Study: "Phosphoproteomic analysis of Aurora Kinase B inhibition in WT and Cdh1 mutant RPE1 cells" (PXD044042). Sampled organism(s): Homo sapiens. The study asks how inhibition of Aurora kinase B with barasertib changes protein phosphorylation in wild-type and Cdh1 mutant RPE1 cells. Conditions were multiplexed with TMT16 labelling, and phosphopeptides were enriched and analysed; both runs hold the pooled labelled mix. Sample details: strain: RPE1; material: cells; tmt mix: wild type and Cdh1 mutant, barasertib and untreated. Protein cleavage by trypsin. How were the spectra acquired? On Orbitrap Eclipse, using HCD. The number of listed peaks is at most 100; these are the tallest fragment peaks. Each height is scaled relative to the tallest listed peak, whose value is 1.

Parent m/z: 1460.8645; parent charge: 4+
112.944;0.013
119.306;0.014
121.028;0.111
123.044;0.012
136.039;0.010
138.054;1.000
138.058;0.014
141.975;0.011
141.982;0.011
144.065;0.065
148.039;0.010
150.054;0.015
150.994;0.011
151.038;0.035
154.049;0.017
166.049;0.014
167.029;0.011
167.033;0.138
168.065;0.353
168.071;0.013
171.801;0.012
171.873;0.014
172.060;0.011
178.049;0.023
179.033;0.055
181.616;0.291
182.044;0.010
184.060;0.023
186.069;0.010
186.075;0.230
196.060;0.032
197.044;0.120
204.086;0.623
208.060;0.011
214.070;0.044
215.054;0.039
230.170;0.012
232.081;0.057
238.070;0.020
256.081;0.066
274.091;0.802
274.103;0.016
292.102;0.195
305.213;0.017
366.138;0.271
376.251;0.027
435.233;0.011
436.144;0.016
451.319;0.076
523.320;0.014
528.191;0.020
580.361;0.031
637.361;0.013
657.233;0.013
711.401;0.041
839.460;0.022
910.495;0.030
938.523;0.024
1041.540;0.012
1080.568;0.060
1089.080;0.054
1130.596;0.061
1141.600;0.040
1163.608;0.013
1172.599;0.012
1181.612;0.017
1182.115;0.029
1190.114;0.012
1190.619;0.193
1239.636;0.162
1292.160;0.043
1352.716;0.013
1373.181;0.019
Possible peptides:
1. [TMTpro]-AFNSTLPTMAQMEK[TMTpro] with an N-glycan of about 3663 Da, composition not settled (prob. 90%)
Neutral mass: 5839.429 Da
Peak assignments: y1 (451.319) | y2 (580.361) | y3 (711.401) | y4 (839.460) | y5 (910.495) | y6 (1041.540) | y8 (1239.636) | y9 (1352.716) | b1 (376.251) | b2 (523.320) | b3 (637.361) | b6 (938.523) | HexNAc fragment (138.054) | HexNAc fragment (144.065) | HexNAc-2H2O (168.065) | HexNAc-H2O (186.075) | HexNAc (204.086) | NeuAc-H2O (274.091) | NeuAc (292.102) | HexHexNAc (366.138) | Hex2HexNAc (528.191) | HexHexNAcNeuAc (657.233) | Y0 2+ (1089.080) | Y1 2+ (1190.619) | Y2 2+ (1292.160) | Y3 2+ (1373.181) | intact tag (305.213)